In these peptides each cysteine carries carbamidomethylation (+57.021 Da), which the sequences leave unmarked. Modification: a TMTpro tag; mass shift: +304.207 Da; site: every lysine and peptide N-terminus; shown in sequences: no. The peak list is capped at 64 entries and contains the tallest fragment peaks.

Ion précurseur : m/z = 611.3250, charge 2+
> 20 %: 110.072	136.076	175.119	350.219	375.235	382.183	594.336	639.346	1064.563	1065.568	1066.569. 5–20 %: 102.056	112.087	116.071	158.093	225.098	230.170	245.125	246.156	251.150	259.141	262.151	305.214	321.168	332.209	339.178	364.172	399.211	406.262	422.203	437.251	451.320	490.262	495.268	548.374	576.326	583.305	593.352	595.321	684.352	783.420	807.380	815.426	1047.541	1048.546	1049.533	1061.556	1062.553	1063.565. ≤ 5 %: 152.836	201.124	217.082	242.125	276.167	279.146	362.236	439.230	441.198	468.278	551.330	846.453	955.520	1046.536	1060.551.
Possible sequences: {"YDTVYTR": "99%"}
Molecular formula: C49[13C]7H85N11[15N]2O17
Precursor mass error: -0.6 ppm
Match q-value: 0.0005
Source protein: Protein TAB2 homolog, chloroplastic (ATAB2, Q9SFB3)
Protein positions: 195-201
Species: Arabidopsis thaliana
Peak identities: imm R-NH3 112.087, imm Y 136.076, y1-NH3 158.093, y1 175.119, y2-NH3 259.141, y2 276.167, intact tag 305.214, y3-NH3 422.203, y3 439.230, b1 468.278, b2 583.305, y5 639.346, b3 684.352, b4 783.420, b6 1047.541, b6 13C 1048.546

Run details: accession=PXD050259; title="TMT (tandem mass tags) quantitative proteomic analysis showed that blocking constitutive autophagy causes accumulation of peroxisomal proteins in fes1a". Organism(s): Arabidopsis thaliana. Experimental condition: material: seedlings; medium: MS solid medium. Proteins were cut into peptides with trypsin. The instrument in this experiment was Q Exactive HF; ions were fragmented by HCD.